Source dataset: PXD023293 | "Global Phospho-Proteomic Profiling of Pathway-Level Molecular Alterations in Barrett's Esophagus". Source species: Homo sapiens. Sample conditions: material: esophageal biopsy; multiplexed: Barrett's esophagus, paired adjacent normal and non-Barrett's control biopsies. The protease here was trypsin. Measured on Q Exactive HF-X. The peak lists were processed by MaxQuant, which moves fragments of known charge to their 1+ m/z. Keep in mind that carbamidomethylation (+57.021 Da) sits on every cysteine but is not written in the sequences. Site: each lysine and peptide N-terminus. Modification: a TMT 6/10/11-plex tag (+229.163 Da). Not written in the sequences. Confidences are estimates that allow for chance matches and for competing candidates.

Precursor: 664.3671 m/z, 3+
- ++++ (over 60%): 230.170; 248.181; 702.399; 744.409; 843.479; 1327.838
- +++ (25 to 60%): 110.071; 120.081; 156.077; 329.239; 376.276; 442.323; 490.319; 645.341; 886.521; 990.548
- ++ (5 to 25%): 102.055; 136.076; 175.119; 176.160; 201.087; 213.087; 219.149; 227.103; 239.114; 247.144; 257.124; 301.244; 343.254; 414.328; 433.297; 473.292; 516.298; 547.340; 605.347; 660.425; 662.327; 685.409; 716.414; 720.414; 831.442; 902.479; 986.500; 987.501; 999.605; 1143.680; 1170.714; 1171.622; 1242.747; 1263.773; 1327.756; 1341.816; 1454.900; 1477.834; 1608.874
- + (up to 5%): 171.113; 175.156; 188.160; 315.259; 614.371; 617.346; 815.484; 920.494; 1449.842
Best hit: TGQEVVFVAEPDNK
Confidence: firm, 99%
Bond coverage: 11 of 13; Source protein: Dolichyl-diphosphooligosaccharide--protein glycosyltransferase subunit 2 (RPN2, P04844); Residues: 443-456; Species: Homo sapiens; Residues the ladder does not order: T1-Q3
Annotated peaks: Imm-E (102.055); Imm-F (120.081); intact tag (230.170); y1 (376.276); y2-17 (473.292); y2 (490.319); b3 (516.298); y3 (605.347); a4 (617.346); b4 (645.341); y4 (702.399); a5 (716.414); b5 (744.409); a6 (815.484); y5 (831.442); b6 (843.479); y6 (902.479); b7 (990.548)